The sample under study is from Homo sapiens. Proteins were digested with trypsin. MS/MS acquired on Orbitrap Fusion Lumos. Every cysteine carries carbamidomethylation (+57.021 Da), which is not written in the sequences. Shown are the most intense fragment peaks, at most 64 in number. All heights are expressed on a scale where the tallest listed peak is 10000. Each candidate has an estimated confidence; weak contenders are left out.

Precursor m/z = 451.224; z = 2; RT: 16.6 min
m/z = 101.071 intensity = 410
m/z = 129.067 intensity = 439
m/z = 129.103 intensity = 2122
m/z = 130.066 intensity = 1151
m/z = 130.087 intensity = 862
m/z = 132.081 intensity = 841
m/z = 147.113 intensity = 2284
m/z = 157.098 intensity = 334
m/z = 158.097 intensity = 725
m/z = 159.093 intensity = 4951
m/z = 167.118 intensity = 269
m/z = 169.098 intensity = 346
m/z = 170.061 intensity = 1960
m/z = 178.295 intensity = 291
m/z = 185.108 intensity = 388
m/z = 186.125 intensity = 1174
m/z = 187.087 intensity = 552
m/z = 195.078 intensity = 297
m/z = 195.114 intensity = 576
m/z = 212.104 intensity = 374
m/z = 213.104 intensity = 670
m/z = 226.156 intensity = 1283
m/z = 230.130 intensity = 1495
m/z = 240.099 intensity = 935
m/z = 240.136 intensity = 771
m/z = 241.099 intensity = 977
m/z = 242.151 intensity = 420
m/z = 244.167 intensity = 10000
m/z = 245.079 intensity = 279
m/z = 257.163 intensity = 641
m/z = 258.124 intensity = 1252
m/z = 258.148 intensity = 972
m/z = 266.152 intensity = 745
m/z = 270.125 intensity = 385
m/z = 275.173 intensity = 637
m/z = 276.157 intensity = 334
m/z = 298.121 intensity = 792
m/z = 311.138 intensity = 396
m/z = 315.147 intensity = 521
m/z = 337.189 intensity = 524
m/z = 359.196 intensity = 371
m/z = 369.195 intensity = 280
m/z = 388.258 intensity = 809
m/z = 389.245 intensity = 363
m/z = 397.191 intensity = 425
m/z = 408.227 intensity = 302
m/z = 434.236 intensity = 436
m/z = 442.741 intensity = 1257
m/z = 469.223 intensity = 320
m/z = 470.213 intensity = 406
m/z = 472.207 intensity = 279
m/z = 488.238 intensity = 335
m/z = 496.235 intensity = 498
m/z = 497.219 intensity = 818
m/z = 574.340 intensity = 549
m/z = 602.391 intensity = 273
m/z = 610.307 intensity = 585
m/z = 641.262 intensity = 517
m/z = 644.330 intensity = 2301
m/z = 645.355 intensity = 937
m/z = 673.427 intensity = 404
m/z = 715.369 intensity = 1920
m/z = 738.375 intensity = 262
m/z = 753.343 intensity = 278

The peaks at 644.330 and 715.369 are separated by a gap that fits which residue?
Difference 71.039, in line with alanine (A) (residue mass 71.037).

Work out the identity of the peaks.
147.113 → y1 +K
244.167 → y2 +P
359.196 → y3 +D
488.238 → y4 +E
644.330 → y6 +GV
715.369 → y7 +A
258.124 → b2 +WA
315.147 → b3 +G
129.103 → y1-H2O
130.087 → y1-NH3
226.156 → y2-H2O
230.130 → a2
101.071 → int(AG-CO)
129.067 → int(AG)
157.098 → int(GV)
245.079 → int(ED)
159.093 → imm(W)

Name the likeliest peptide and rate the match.
WAGVEDPK
Posterior probability: 0.99

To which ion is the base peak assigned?
The peak at m/z 244.167 belongs to y2, i.e. the last 2 residues (PK), charge 1+.

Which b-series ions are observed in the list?
b2 and b3.

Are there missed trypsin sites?
No missed sites.

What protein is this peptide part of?
U3 small nucleolar ribonucleoprotein protein IMP4 (IMP4, Q96G21), residues 77 to 84.